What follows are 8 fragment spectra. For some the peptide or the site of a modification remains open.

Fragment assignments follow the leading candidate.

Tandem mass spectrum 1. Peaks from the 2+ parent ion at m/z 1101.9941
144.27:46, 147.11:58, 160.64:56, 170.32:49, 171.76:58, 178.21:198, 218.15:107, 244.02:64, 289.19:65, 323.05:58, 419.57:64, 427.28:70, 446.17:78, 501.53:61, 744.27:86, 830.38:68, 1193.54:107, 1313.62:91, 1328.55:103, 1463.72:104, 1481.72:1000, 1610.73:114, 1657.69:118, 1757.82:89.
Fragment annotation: 147.11 (y1), 218.15 (y2), 289.19 (y3), 1313.62 (y12), 1481.72 (y14), 1610.73 (y15), 1757.82 (y16), 446.17 (b4), 1328.55 (b12), 1657.69 (b15), 1463.72 (y14-H2O)
Top candidate: MAQDFEPASVTEITDQEAAK and a sodium ion in place of a proton (+21.982 Da), position not fixed by the fragments (toss-up, 40%) / other (toss-up, 60%)
Measured neutral mass: 2201.974 Da

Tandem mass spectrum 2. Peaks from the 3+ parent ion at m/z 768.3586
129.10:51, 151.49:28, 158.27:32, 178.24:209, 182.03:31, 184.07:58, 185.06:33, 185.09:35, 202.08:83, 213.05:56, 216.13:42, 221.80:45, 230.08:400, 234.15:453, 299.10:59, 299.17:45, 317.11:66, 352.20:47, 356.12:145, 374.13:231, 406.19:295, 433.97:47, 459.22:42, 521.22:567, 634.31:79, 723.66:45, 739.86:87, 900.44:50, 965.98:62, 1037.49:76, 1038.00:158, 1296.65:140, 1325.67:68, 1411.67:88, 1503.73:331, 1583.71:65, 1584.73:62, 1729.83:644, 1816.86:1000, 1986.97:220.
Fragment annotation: 234.15 (y2), 406.19 (y4), 521.22 (y5), 634.31 (y6), 1503.73 (y14), 1729.83 (y16), 1816.86 (y17), 1986.97 (y19), 230.08 (b2), 317.11 (b3), 374.13 (b4), 129.10 (y1-H2O), 216.13 (y2-H2O), 213.05 (b2-NH3), 299.10 (b3-H2O), 356.12 (b4-H2O), 202.08 (a2), 185.09 (internal SP)
Top candidate: NDSGISPEPAREDTSLLN[Deamidated]GDSK (very likely, 90%)
PTMs: deamidation on N18 | Chemical formula: C93H151N27O41 | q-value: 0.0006 | Measured neutral mass: 2302.054 Da

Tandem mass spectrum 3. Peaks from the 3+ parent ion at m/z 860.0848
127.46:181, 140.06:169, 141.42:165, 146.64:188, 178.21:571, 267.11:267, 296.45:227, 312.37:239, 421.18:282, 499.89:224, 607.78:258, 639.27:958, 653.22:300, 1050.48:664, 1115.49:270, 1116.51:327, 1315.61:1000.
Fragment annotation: 421.18 (y4), 1115.49 (y10), 607.78 (y11(2+)), 1315.61 (y12), 639.27 (b6), 1050.48 (b10), 267.11 (internal HE)
Top candidate: GTDVHEPVTNLVTVENTHNVC[Carbamidomethyl]GGK with an M+1 precursor (very likely, 90%)
PTMs: carbamidomethylation on C21 | Chemical formula: C107H173N33O39S | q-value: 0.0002 | Measured neutral mass: 2577.233 Da (M+1 peak)

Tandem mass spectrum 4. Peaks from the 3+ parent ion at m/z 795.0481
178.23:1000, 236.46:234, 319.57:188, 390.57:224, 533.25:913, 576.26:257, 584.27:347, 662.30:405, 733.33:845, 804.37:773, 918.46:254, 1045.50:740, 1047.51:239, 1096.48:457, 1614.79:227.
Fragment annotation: 533.25 (y4), 662.30 (y5), 733.33 (y6), 804.37 (y7), 1045.50 (y10), 1096.48 (b11), 584.27 (b12(2+))
Top candidate: QHLGETAC[Carbamidomethyl]AGAAAVGALAAEPTC[Carbamidomethyl]R with an M+1 precursor (very likely, 90%)
PTMs: carbamidomethylation on C8 and carbamidomethylation on C23 | Chemical formula: C97H160N32O34S2 | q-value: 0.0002 | Measured neutral mass: 2382.122 Da (M+1 peak)

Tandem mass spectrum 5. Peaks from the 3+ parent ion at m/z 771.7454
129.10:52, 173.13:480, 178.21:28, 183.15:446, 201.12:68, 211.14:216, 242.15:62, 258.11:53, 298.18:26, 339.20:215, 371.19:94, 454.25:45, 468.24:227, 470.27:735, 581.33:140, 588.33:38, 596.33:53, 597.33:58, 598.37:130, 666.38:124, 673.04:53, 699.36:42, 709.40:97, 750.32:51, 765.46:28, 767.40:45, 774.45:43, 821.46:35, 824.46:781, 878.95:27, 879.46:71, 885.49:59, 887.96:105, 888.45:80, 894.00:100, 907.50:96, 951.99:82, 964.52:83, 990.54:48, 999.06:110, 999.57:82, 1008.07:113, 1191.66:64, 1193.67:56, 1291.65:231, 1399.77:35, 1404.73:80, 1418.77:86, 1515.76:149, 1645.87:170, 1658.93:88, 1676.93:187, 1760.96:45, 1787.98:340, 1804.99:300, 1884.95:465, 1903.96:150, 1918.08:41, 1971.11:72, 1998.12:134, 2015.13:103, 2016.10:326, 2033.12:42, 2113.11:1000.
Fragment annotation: 470.27 (y4), 598.37 (y5), 824.46 (y7), 1291.65 (y11), 1404.73 (y12), 1645.87 (y14), 887.96 (y15(2+)), 951.99 (y16(2+)), 2113.11 (y18), 201.12 (b2), 298.18 (b3), 709.40 (y6-H2O), 907.50 (y8-H3PO4), 454.25 (y8-H3PO4(2+)), 1193.67 (y11-H3PO4), 597.33 (y11-H3PO4(2+)), 1515.76 (y13-NH3), 774.45 (y14-H3PO4(2+)), 1676.93 (y15-H3PO4), 878.95 (y15-H2O(2+)), 1804.99 (y16-H3PO4), 1884.95 (y16-H2O), 1918.08 (y17-H3PO4), 2015.13 (y18-H3PO4), 1008.07 (y18-H3PO4(2+)), 173.13 (a2), 183.15 (internal IP-CO), 211.14 (internal IP), 242.15 (internal IQ), 258.11 (internal QE), 339.20 (internal PIQ), 371.19 (internal IQE), 468.24 (internal PIQE)
Top candidate: SIPIQEIQLGKTT[Phospho]PEKPPTR (near certain, 98%)
PTMs: phosphorylation on T13 | Chemical formula: C99H170N27O34P | Measured neutral mass: 2312.214 Da

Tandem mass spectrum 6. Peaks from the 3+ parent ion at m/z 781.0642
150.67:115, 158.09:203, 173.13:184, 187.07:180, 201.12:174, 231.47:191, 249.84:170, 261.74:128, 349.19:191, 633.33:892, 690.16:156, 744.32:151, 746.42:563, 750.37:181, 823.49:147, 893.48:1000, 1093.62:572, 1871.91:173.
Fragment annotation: 349.19 (y3), 633.33 (y6), 746.42 (y7), 893.48 (y8), 1093.62 (y10), 187.07 (b2), 158.09 (y1-NH3), 173.13 (internal VT-CO), 201.12 (internal VT)
Top candidate: N[Deamidated]ANGAKEPDGPPVTVFIGNISSR (likely, 75%) / NAN[Deamidated]GAKEPDGPPVTVFIGNISSR (long shot, 15%)
Measured neutral mass: 2340.171 Da

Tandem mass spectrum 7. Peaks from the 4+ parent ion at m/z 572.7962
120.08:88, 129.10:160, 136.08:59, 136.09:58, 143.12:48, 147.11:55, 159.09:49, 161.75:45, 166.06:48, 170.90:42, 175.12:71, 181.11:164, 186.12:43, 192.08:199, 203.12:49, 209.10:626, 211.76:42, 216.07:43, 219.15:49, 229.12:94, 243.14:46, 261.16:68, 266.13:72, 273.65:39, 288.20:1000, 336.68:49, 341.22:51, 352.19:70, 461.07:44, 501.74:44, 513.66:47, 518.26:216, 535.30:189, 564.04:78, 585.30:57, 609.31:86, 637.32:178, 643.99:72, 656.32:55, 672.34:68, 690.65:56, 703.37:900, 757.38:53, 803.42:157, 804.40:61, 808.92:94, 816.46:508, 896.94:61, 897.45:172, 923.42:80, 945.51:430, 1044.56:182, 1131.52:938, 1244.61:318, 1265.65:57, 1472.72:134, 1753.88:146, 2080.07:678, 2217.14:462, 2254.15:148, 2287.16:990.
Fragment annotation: 175.12 (y1), 288.20 (y2), 518.26 (y4), 703.37 (y6), 352.19 (y6(2+)), 816.46 (y7), 945.51 (y8), 1044.56 (y9), 808.92 (y14(2+)), 1753.88 (y15), 585.30 (y15(3+)), 637.32 (y17(3+)), 2080.07 (y19), 2217.14 (y20), 209.10 (b2), 266.13 (b3), 535.30 (b6), 336.68 (b7(2+)), 501.74 (b10(2+)), 1131.52 (b11), 1244.61 (b12), 672.34 (b13(2+)), 1472.72 (b14), 181.11 (a2), 186.12 (internal GK), 229.12 (internal VE), 243.14 (internal EI)
Top candidate: AHGIGVHSQDEIVELGKN[Deamidated]DLR (very likely, 95%)
PTMs: deamidation on N18 | Chemical formula: C97H158N30O34 | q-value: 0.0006 | Measured neutral mass: 2287.156 Da

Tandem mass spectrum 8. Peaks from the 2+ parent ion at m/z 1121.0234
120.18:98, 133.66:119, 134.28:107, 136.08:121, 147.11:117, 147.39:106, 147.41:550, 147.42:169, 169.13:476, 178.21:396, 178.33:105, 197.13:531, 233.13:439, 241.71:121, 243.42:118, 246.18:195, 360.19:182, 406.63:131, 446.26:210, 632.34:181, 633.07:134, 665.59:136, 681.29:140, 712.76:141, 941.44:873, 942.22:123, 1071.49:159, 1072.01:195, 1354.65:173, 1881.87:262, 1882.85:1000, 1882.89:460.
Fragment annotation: 147.11 (y1), 246.18 (y2), 446.26 (y4), 632.34 (y5), 1881.87 (y17), 941.44 (y17(2+)), 1071.49 (y19(2+)), 197.13 (b2), 360.19 (b3), 681.29 (b6), 169.13 (a2), 136.08 (immonium Y), 1882.89 (y17 iso1)
Top candidate: VPYPSDTQSAQVDAQWAEVK + a sodium ion in place of a proton (+21.982 Da) (site open) (toss-up, 40%) / other (toss-up, 60%)
Measured neutral mass: 2240.032 Da

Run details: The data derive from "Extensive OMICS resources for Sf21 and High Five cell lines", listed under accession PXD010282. Species listed for the study: Spodoptera frugiperda and Trichoplusia ni. The protease here was trypsin. Peaks come from MaxQuant's processed lists, in which most multiply charged fragments are given as 1+.